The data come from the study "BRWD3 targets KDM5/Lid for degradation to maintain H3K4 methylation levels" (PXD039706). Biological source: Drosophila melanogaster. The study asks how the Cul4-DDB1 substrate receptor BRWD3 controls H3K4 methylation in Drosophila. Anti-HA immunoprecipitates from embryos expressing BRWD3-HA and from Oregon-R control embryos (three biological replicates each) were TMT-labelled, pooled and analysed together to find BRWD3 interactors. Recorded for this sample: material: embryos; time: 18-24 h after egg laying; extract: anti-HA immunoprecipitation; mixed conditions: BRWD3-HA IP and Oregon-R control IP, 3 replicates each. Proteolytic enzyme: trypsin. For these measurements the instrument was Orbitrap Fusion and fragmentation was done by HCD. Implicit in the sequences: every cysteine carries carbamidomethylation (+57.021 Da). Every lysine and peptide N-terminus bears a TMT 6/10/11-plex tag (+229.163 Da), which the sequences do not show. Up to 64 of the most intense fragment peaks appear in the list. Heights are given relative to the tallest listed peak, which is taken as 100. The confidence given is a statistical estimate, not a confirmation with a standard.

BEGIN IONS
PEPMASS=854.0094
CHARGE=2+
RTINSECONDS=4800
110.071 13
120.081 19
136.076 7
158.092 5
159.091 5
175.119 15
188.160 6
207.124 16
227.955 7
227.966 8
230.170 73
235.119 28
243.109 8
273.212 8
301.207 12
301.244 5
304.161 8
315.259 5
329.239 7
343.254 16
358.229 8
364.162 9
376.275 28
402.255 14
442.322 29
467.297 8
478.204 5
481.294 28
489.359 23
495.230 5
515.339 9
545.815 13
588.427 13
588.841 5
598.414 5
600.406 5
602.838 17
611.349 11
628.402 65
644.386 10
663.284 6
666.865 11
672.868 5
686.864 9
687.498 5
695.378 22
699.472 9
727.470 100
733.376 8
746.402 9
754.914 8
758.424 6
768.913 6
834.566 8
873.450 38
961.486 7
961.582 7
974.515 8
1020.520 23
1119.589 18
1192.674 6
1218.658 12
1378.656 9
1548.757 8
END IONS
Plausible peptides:
1. ATLENDFVVLK | very strong, 99%
Modifications: only the fixed ones
Chemical formula: C73[13C]8H133N15[15N]2O22
Mass error: +1.3 ppm
Explained intensity: 35%
Stretches of unproven order: none
Ions assigned:
| m/z | ion |
|---|---|
| 120.081 | Imm-F |
| 230.170 | intact tag |
| 273.212 | a1+ |
| 301.207 | b1+ |
| 376.275 | y1+ |
| 402.255 | b2+ |
| 489.359 | y2+ |
| 515.339 | b3+ |
| 588.427 | y3+ |
| 644.386 | b4+ |
| 687.498 | y4+ |
| 758.424 | b5+ |
| 834.566 | y5+ |
| 873.450 | b6+ |
| 1020.520 | b7+ |
| 1119.589 | b8+ |
| 1192.674 | y8+ |
| 1218.658 | b9+ |